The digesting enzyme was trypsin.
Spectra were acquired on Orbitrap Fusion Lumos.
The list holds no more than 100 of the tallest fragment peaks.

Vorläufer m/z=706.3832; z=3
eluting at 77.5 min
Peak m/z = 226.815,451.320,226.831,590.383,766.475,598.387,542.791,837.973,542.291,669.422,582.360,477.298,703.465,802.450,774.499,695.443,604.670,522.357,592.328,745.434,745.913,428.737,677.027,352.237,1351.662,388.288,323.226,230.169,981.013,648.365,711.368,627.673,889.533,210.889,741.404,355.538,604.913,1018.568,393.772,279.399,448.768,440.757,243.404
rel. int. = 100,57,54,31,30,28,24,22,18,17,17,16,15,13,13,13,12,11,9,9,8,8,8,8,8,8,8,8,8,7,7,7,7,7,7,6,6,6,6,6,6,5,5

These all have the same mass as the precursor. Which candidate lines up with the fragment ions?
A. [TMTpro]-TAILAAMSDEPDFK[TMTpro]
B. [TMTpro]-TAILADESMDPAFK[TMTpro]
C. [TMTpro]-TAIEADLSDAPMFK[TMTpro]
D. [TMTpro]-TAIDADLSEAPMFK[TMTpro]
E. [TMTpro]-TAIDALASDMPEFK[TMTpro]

Option B: [TMTpro]-TAILADESMDPAFK[TMTpro]. Matched fragment ions of the b and y series: 6 for A, 11 for B, 5 for C, 4 for D and 5 for E.

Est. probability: 99%
Marked peaks:
- 451.32: y1
- 477.30: b2
- 590.38: b3
- 598.39: y2
- 669.42: y3
- 703.47: b4
- 766.48: y4
- 774.50: b5
- 889.53: b6
- 1018.57: b7
- 1351.66: b10